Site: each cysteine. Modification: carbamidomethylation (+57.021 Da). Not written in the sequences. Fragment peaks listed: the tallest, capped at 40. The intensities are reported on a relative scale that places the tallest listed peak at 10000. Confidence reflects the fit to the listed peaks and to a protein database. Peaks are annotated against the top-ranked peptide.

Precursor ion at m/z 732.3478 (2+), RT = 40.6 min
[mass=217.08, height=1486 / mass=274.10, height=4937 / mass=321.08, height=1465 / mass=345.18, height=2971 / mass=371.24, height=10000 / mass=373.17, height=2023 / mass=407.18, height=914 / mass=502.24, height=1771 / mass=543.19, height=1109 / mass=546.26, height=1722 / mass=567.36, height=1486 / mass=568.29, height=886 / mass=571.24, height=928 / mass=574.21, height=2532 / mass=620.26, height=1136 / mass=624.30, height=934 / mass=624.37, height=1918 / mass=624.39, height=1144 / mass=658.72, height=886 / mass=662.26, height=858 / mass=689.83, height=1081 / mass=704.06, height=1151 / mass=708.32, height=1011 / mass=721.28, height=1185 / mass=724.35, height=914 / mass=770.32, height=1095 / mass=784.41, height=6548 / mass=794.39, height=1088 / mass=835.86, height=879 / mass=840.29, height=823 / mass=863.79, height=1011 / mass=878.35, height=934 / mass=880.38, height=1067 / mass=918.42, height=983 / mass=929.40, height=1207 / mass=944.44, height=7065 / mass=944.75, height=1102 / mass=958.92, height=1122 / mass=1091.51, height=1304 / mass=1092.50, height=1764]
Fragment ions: y3 +PVR at 371.24; y5 +PV at 567.36; y7 +CG at 784.41; y8 +C at 944.44; y9 +F at 1091.51; y9^2 at 546.26; y11^2 +GV at 624.30; b2 +SE at 217.08; b3 +G at 274.10; b4 +V at 373.17; b7 +FCC at 840.29; b5-H2O at 502.24; b6-H2O at 662.26; a4 at 345.18; internal-VFC at 407.18
Best hit: SEGVFCCGPVPVR
Match confidence: firm
PTMs: only the fixed ones
Chemical formula: C62H98N18O19S2
Calculated monoisotopic mass: 1462.6697 Da
Matched intensity: 60%
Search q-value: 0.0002
Neutral mass: 1462.681 Da

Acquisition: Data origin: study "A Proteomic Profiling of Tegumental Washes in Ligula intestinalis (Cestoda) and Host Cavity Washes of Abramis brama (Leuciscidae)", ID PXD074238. Sample conditions: extract: PBS wash with protease inhibitors. Digest: trypsin. Mass spectrometer used: timsTOF Pro.